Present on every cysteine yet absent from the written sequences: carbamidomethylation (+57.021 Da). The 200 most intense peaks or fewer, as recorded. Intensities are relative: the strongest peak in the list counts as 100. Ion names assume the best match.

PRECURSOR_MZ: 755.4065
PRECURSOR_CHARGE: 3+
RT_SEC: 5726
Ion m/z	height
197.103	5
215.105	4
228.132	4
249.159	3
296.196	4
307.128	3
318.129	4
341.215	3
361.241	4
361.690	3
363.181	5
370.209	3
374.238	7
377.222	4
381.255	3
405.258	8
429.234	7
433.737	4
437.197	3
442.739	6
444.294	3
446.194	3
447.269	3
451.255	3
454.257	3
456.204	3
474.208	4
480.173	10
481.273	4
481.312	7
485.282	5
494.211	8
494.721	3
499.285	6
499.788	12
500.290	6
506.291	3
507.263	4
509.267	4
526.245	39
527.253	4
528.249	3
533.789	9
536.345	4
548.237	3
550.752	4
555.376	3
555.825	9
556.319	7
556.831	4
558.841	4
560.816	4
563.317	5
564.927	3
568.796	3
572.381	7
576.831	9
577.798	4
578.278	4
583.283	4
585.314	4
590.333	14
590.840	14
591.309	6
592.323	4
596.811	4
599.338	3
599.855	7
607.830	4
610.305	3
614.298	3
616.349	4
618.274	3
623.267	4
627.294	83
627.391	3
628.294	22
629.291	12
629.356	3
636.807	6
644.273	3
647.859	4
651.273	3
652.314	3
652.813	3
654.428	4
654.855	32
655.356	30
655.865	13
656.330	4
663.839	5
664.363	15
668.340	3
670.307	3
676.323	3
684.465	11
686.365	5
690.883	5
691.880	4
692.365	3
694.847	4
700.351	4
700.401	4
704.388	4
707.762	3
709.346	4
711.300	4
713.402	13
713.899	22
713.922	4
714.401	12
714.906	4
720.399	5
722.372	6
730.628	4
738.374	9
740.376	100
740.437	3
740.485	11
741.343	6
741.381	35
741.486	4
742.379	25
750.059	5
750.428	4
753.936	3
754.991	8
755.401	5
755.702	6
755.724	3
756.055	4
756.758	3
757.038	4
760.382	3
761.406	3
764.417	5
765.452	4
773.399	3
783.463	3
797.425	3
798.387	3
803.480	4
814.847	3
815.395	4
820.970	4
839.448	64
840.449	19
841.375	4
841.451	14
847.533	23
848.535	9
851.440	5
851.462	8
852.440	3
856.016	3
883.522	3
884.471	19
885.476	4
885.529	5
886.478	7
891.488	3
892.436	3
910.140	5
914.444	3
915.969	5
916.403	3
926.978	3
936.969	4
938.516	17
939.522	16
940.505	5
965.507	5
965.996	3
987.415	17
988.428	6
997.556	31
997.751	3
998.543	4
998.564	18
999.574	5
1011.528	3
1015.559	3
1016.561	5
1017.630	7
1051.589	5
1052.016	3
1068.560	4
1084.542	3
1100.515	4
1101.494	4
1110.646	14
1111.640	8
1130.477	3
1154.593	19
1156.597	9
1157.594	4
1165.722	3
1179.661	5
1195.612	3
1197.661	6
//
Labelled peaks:
* 363.181 = y3
* 526.245 = y4
* 627.294 = y5
* 740.376 = y6
* 839.448 = y7
* 938.516 = y8
* 1154.593 = y10
* 577.798 = y10^2+
* 690.883 = y12^2+
* 215.105 = b2
* 884.471 = b8
* 442.739 = b8^2+
* 997.556 = b9
* 499.285 = b9^2+
* 1110.646 = b10
* 555.825 = b10^2+
* 1197.661 = b11
* 599.338 = b11^2+
* 713.402 = b13^2+
* 722.372 = y6-H2O
* 361.690 = y6-H2O^2+
* 568.796 = y10-H2O^2+
* 1016.561 = y18-H2O^2+
* 433.737 = b8-H2O^2+
* 1179.661 = b11-H2O
* 590.333 = b11-H2O^2+
* 654.855 = b12-H2O^2+
* 704.388 = b13-H2O^2+
* 429.234 = int. ISEV
* 527.253 = y4 M+1
* 590.840 = b11-H2O^2+ M+1
* 628.294 = y5 M+1
* 655.356 = b12-H2O^2+ M+1
* 713.899 = b13^2+ M+1
* 714.401 = b13^2+ M+2
* 714.906 = b13^2+ M+3
* 840.449 = y7 M+1
* 841.451 = y7 M+2
* 885.476 = b8 M+1
* 939.522 = y8 M+1
* 998.564 = b9 M+1
* 999.574 = b9 M+2
* 1111.640 = b10 M+1
First choice: VDETKPTLLISEVVLTYMGR [0.90]
PTMs: none; Molecular formula: C101H170N24O32S; Calculated mass: 2263.2134 Da; Share of listed intensity explained: 48%; Bonds covered: 11 of 19; Neutral mass: 2263.198 Da; Order not shown by the fragments: V1-D2, E3-L8, M18-R20

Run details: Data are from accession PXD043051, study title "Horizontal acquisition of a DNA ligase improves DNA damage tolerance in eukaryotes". organism=Adineta vaga. Sample conditions: material: whole animal soluble protein extract. Enzyme: trypsin. Instrument: timsTOF Pro.